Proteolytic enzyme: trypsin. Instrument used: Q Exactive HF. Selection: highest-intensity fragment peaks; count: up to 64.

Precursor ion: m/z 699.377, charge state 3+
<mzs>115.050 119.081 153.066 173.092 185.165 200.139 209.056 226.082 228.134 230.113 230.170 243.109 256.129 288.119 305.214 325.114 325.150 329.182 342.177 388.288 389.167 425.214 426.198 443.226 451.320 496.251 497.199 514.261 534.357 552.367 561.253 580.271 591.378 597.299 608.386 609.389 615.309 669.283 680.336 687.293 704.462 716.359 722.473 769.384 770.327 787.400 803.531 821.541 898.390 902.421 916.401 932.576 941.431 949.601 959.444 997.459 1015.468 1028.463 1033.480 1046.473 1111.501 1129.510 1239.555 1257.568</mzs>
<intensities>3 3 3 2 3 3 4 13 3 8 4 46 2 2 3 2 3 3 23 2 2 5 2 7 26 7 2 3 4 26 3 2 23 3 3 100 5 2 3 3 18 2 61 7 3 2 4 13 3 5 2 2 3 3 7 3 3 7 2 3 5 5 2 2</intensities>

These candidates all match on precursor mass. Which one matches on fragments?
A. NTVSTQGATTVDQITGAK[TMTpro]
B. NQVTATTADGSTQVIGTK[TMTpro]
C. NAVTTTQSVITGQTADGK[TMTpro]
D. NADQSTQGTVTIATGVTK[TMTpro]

Option B: NQVTATTADGSTQVIGTK[TMTpro]. Matched b and y ions by option: 1 for A, 16 for B, 2 for C and 2 for D.

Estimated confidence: firm
Marked peaks: 609.389 [y3], 722.473 [y4], 243.109 [b2], 451.320 [y1], 552.367 [y2], 591.378 [y3-H2O], 342.177 [b3], 704.462 [y4-H2O], 226.082 [b2-NH3], 821.541 [y5], 230.113 [int(TQ)], 769.384 [b8-H2O], 959.444 [b10], 443.226 [b4], 1028.463 [b11-H2O], 496.251 [b5-H2O], 615.309 [b6], 902.421 [b9], 1129.510 [b12-H2O], 425.214 [b4-H2O], 803.531 [y5-H2O], 534.357 [y2-H2O], 1046.473 [b11], 514.261 [b5], 325.150 [b3-NH3], 200.139 [int(QV-CO)], 228.134 [int(QV)], 597.299 [b6-H2O], 329.182 [int(QVT)], 941.431 [b10-H2O], 949.601 [y6], 305.214 [intact tag], 389.167 [int(TTAD)], 1257.568 [b13-H2O], 787.400 [b8], 426.198 [b4-NH3], 716.359 [b7], 173.092 [int(TA)], 288.119 [int(TAD)], 932.576 [y6-NH3]